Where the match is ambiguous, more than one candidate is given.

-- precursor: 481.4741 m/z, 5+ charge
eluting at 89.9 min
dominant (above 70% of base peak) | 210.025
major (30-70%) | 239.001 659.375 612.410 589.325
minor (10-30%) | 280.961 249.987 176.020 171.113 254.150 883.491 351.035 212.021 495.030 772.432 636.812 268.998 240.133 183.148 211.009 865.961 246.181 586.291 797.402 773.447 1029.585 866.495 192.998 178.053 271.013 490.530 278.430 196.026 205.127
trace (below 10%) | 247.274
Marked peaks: [(246.18, "y2"), (612.41, "y6"), (772.43, "y7"), (1029.59, "y9"), (883.49, "y16 2+"), (589.33, "y16 3+"), (659.38, "y18 3+"), (171.11, "b2"), (240.13, "b3-H2O"), (254.15, "internal PGV")]
Peptide call: AVSGLPLHEAKTAVEKC[Carbamidomethyl]PGVLVK [very likely, 90%]
Chemical formula: C107H183N29O31S
Theoretical neutral mass: 2402.3356 Da
Precursor mass error: -0.6 ppm
Share of listed intensity explained: 34%
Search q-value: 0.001
Observed mass: 2402.334 Da

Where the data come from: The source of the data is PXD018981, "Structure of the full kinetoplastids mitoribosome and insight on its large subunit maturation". The study covers Leishmania tarentolae and Trypanosoma cruzi cruzi. Proteins were cut into peptides with trypsin. MS instrument: Q Exactive.